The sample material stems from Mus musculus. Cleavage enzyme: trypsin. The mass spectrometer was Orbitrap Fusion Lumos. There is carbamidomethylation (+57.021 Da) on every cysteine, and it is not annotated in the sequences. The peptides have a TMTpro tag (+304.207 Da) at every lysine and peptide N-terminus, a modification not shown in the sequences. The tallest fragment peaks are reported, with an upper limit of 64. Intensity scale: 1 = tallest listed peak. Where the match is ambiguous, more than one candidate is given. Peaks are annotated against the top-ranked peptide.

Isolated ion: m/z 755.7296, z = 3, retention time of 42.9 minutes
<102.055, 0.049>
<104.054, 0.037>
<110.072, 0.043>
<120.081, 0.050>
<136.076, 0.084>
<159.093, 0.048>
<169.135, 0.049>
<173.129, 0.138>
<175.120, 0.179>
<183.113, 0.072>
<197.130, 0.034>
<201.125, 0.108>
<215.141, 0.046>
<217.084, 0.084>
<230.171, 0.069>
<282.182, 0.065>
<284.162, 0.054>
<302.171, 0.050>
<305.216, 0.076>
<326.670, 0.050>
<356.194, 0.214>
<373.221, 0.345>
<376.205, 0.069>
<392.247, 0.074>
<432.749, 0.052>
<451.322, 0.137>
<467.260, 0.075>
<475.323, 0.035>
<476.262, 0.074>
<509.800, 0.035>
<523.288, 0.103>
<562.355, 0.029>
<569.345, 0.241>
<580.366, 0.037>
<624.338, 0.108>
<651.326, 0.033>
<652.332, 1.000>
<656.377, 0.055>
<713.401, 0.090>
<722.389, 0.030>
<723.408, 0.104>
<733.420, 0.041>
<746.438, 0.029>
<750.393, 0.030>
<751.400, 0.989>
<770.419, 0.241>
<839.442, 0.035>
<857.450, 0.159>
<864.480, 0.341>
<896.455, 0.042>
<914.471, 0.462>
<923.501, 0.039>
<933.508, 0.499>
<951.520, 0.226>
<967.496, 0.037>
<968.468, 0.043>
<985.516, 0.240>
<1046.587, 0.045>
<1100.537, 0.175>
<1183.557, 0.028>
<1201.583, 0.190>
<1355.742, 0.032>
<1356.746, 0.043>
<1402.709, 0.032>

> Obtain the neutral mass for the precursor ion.
Multiplying (m/z − 1.00728) by 3 gives a neutral mass of 2264.167 Da.

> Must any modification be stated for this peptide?
None to report.

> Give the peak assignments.
175.120  y1
373.221  y3
569.345  y5
656.377  y6
713.401  y7
770.419  y8
857.450  y9
914.471  y10
985.516  y11
1100.537  y12
1201.583  y13
392.247  b1
523.288  b2
652.332  b3
751.400  b4
864.480  b5
951.520  b6
356.194  y3-17
839.442  y9-18
896.455  y10-18
967.496  y11-18
1183.557  y13-18
933.508  b6-18
1046.587  b7-18
624.338  a3
723.408  a4
169.135  int PV-28
173.129  int LS-28
183.113  int LS-18
197.130  int PV
201.125  int LS
215.141  int IT
217.084  int TD
284.162  int SPV
302.171  int SIT
102.055  immonium E
104.054  immonium M
305.216  whole tag

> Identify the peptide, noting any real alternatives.
SMEVLSITDAGSGGSPVPTR
Reliability: 0.99
Alternative assignments: none found

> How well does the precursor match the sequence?
The calculated m/z is 755.7287, so the error is +1.2 ppm.

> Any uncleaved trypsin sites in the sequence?
Zero missed sites.

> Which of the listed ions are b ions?
b1, b2, b3, b4, b5 and b6.